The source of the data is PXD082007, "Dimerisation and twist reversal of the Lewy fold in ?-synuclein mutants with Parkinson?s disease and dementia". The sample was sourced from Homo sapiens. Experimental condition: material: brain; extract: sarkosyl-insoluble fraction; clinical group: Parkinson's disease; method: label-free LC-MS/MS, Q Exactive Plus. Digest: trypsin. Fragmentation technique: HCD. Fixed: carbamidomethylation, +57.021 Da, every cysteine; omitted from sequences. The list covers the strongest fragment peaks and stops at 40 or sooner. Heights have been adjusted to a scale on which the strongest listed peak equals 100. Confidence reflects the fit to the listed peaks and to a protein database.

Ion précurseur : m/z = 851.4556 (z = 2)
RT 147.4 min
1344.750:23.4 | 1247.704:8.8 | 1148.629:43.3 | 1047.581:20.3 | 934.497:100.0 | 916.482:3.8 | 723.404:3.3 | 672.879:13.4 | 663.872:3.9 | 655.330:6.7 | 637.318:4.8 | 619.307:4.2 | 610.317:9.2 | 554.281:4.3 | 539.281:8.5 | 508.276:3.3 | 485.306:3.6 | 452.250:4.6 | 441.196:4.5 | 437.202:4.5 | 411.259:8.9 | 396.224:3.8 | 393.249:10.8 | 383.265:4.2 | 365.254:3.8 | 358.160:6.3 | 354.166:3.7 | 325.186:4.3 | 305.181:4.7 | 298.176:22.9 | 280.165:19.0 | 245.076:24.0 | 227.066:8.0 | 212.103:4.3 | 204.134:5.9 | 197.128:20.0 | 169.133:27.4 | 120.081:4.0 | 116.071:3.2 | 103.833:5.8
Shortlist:
- EDLPVTLPNIASFTGK, probability 99%
Modifications: none | Molecular formula: C77H124N18O25 | Precursor error: -1.1 ppm | Explained intensity: 90% | Bond coverage: 12 of 15 | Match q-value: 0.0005 | Protein's organism: Homo sapiens
Peak identities: imm F (120.081), int(PV-CO) (169.133), int(PV) (197.128), y2 (204.134), int(PN) (212.103), b2-H2O (227.066), b2 (245.076), int(PVT-H2O) (280.165), int(PVT) (298.176), y3 (305.181), int(LPN) (325.186), b3 (358.160), int(PNIA) (396.224), int(LPVT) (411.259), b4-H2O (437.202), y4 (452.250), y5 (539.281), b5 (554.281), y6 (610.317), b6-H2O (637.318), b6 (655.330), y13-H2O^2 (663.872), y13^2 (672.879), y7 (723.404), y9-H2O (916.482), y9 (934.497), y10 (1047.581), y11 (1148.629), y12 (1247.704), y13 (1344.750)